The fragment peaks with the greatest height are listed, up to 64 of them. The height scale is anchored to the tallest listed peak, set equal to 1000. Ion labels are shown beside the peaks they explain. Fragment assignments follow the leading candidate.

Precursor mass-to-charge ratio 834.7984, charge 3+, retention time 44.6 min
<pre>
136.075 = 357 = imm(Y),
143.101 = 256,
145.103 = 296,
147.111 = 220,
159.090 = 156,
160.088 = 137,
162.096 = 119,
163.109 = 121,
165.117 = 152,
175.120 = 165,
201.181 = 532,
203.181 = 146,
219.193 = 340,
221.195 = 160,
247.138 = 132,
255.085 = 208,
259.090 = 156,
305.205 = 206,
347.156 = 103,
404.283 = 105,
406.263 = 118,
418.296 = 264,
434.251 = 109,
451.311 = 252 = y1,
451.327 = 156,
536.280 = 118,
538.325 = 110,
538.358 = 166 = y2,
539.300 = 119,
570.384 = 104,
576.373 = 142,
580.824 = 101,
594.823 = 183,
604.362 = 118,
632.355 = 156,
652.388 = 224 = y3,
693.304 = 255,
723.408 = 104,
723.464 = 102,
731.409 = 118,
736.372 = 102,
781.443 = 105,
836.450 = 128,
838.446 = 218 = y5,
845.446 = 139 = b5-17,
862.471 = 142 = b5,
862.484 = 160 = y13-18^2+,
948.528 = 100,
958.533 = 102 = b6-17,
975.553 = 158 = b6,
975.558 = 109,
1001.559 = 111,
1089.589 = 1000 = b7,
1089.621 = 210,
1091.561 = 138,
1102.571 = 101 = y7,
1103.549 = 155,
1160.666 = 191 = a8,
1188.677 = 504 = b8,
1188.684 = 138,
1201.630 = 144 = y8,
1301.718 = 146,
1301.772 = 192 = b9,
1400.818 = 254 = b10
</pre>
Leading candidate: (itraq8)-RDGQTLNVLVTYDANSK(itraq8), 99%
Modifications: an iTRAQ 8-plex tag on the N-terminus and an iTRAQ 8-plex tag on K17; Molecular formula: C94[13C]14H180N30[15N]2O35; Mass error: +1.4 ppm; Intensity explained: 36%; Bond coverage: 10 of 16; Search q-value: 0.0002; Neutral mass: 2501.373 Da

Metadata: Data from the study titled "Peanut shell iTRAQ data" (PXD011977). Derived from Arachis hypogaea. Sample conditions: run type: fraction series; material: shell; extract: high-pH reversed-phase peptide fraction; itraq channels: mixed treatment conditions. Protein digestion was performed with trypsin. The spectra were recorded on TripleTOF 5600.